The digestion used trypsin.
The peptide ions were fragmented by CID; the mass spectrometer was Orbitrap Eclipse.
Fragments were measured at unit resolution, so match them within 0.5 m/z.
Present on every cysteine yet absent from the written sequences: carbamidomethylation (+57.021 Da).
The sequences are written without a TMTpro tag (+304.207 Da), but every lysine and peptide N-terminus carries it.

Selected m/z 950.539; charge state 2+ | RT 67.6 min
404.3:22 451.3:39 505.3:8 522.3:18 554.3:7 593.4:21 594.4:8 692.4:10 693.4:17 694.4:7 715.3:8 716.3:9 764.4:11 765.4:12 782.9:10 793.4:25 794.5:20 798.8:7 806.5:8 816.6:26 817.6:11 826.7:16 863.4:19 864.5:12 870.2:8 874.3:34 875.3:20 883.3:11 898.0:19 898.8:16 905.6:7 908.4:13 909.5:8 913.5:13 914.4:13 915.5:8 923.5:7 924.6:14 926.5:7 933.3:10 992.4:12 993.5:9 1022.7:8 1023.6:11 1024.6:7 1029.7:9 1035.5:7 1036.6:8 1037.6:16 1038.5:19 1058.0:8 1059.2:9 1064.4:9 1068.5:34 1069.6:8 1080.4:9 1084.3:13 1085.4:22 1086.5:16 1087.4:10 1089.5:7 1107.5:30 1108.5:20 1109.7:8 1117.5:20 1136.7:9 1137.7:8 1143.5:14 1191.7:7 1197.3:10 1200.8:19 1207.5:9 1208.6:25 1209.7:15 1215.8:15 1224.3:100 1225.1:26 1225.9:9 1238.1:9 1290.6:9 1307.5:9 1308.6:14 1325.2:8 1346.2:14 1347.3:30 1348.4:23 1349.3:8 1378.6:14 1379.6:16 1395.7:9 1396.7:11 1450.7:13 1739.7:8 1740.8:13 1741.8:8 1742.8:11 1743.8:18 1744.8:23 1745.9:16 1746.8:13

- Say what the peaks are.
  451.3 y1+ +K | 522.3 y2+ +A | 593.4 y3+ +A | 692.4 y4+ +V | 793.4 y5+ +T | 1037.6 y7+ +ED | 1136.7 y8+ +V | 1207.5 y9+ +A | 1395.7 y11+ +GM | 505.3 b2+ +SL | 693.4 b4+ +GM | 764.4 b5+ +A | 863.4 b6+ +V | 1107.5 b8+ +ED | 1208.6 b9+ +T | 1089.5 b8-H2O+ | 594.4 y3+ 13C | 694.4 b4+ 13C | 864.5 b6+ 13C | 1108.5 b8+ 13C | 1209.7 b9+ 13C

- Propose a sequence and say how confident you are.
  SLGMAVEDTVAAK
P(correct): 99%

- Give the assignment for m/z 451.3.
  The identity of the m/z 451.3 peak is y1+: the last residue (K), charge 1+.

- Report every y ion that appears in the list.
  y1, y2, y3, y4, y5, y7, y8, y9 and y11.

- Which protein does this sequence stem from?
  Ketimine reductase mu-crystallin (CRYM, Q14894), residues 292 to 304.

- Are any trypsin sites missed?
  Zero.